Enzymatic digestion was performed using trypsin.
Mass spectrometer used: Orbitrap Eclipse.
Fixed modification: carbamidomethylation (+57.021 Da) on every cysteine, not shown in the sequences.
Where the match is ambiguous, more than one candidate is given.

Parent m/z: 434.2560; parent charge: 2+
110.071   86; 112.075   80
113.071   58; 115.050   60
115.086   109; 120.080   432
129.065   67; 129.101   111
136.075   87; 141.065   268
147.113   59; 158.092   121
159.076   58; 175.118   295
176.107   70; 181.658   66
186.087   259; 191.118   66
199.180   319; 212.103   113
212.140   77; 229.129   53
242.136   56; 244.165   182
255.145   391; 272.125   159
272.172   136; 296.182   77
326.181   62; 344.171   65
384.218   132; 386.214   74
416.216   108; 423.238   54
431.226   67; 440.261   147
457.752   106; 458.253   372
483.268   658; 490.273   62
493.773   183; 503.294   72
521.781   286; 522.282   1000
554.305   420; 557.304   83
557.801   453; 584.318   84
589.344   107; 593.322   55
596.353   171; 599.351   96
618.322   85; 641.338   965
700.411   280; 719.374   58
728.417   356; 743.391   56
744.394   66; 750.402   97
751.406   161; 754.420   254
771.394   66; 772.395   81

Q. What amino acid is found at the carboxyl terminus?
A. Arginine, symbol R.

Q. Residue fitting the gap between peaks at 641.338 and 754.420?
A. That is a gap of 113.082, so it matches leucine or isoleucine (L/I) (residue mass 113.084).

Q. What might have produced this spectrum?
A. ILGGSPAPR
Confidence in the match: 99%
Could also be: -

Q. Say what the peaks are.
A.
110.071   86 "n/a"; 112.075   80 "n/a"
113.071   58 "n/a"; 115.050   60 "n/a"
115.086   109 "n/a"; 120.080   432 "n/a"
129.065   67 "n/a"; 129.101   111 "n/a"
136.075   87 "n/a"; 141.065   268 "n/a"
147.113   59 "n/a"; 158.092   121 "y1-17"
159.076   58 "n/a"; 175.118   295 "y1"
176.107   70 "n/a"; 181.658   66 "n/a"
186.087   259 "n/a"; 191.118   66 "n/a"
199.180   319 "a2"; 212.103   113 "n/a"
212.140   77 "n/a"; 229.129   53 "n/a"
242.136   56 "n/a"; 244.165   182 "n/a"
255.145   391 "y2-17"; 272.125   159 "n/a"
272.172   136 "y2"; 296.182   77 "n/a"
326.181   62 "y3-17"; 344.171   65 "n/a"
384.218   132 "n/a"; 386.214   74 "n/a"
416.216   108 "n/a"; 423.238   54 "y4-17"
431.226   67 "n/a"; 440.261   147 "y4"
457.752   106 "n/a"; 458.253   372 "n/a"
483.268   658 "n/a"; 490.273   62 "n/a"
493.773   183 "n/a"; 503.294   72 "n/a"
521.781   286 "n/a"; 522.282   1000 "n/a"
554.305   420 "n/a"; 557.304   83 "n/a"
557.801   453 "n/a"; 584.318   84 "y6"
589.344   107 "n/a"; 593.322   55 "n/a"
596.353   171 "n/a"; 599.351   96 "n/a"
618.322   85 "n/a"; 641.338   965 "y7"
700.411   280 "n/a"; 719.374   58 "n/a"
728.417   356 "n/a"; 743.391   56 "n/a"
744.394   66 "n/a"; 750.402   97 "n/a"
751.406   161 "n/a"; 754.420   254 "y8"
771.394   66 "n/a"; 772.395   81 "n/a"
Apparently also in the isolation window: DGVIPPNR (2+, m/z 434.24): 272.13 is b3 | 386.21 is y3 | 483.27 is y4 | 596.35 is y5